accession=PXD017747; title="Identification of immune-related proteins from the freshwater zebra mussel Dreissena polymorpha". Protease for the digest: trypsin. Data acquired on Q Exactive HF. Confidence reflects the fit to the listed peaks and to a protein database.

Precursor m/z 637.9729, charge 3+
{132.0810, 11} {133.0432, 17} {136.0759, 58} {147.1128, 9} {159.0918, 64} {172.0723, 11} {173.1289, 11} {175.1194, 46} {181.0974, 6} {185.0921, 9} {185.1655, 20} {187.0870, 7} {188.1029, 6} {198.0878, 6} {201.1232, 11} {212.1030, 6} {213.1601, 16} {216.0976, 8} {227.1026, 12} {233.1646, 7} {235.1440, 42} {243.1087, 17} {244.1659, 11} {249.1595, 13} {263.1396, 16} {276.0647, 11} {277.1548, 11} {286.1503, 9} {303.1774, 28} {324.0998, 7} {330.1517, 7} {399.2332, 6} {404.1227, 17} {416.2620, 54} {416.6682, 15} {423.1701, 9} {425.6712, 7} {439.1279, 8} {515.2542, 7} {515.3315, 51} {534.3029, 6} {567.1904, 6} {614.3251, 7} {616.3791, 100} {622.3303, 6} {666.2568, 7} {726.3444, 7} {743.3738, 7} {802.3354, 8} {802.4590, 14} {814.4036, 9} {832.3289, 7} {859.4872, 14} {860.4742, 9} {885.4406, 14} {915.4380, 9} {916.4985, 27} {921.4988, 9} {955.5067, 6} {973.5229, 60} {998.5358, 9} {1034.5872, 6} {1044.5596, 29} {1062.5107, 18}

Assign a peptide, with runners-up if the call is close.
1) VYC[Carbamidomethyl]DQTTAGGGWTVIQR | 99%

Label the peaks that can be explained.
175.12 [y1], 303.18 [y2], 416.26 [y3], 515.33 [y4], 616.38 [y5], 802.46 [y6], 859.49 [y7], 916.50 [y8], 973.52 [y9], 1044.56 [y10], 263.14 [b2], 423.17 [b3], 666.26 [b5], 286.15 [y2-NH3], 399.23 [y3-NH3], 955.51 [y9-H2O], 235.14 [a2], 172.07 [int. GGG], 173.13 [int. TV-CO], 185.17 [int. VI-CO], 201.12 [int. TV], 213.16 [int. VI], 243.11 [int. AGGG], 276.06 [int. C[Carbamidomethyl]D], 324.10 [int. YC[Carbamidomethyl]], 404.12 [int. C[Carbamidomethyl]DQ], 439.13 [int. YC[Carbamidomethyl]D], 567.19 [int. YC[Carbamidomethyl]DQ], 133.04 [immonium C(cam)], 136.08 [immonium Y], 159.09 [immonium W]
Likely co-fragmented peptide: YLIAAEVPDAGR, charge 2, m/z 637.84; its peaks: 277.15 [b2], 614.33 [y6], 743.37 [y7], 814.40 [y8], 885.44 [y9], 998.54 [y10]